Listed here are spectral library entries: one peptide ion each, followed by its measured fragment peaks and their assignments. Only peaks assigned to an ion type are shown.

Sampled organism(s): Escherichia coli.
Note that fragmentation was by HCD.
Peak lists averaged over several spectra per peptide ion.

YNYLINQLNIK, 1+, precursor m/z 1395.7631
101.07	3	Imm-Q
129.10	9	y1-18
136.08	22	Imm-Y
147.11	8	y1
227.18	4	internal LI
242.15	4	internal QL
243.11	40	internal NQ
249.16	2	internal YL-28
250.12	3	a2
260.20	4	y2
277.16	10	internal YL
278.11	62	b2
374.24	27	y3
390.24	5	internal YLI
391.20	22	internal NYL
413.18	5	a3
441.18	100	b3
470.24	22	internal NQLN
487.32	26	y4
526.27	18	a4
554.26	53	b4
598.36	17	y5-17
615.39	18	y5
639.35	11	a5
650.32	9	b5-17
667.34	21	b5
712.40	13	y6-17
729.43	58	y6
764.36	9	b6-17
781.39	12	b6
842.51	26	y7
892.42	22	b7-17
909.44	23	b7
955.59	9	y8
1005.50	10	b8-17
1022.54	17	b8
1118.65	11	y9
1119.54	3	b9-17
1249.67	4	b10
1378.73	19	precursor-17
Estimated probability: 0.99

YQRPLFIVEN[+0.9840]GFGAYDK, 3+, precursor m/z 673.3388
101.07	18	Imm-Q
102.05	18	Imm-E
112.09	7	Imm-R-17
120.08	100	Imm-F
129.10	53	y1-18
130.09	37	y1-17
136.08	74	Imm-Y
147.11	62	y1
262.12	7	internal GFG
262.14	18	y2
276.13	5	internal FGA
292.13	10	b2
425.20	22	y3
448.23	13	b3
496.24	10	y4
553.26	20	y5
630.38	12	a5
658.37	22	b5
757.35	15	y7
777.44	33	a6
805.44	63	b6
872.38	19	y8
890.53	37	a7
918.52	30	b7
983.42	8	y9-18
1001.43	12	y9
Estimated probability: 0.99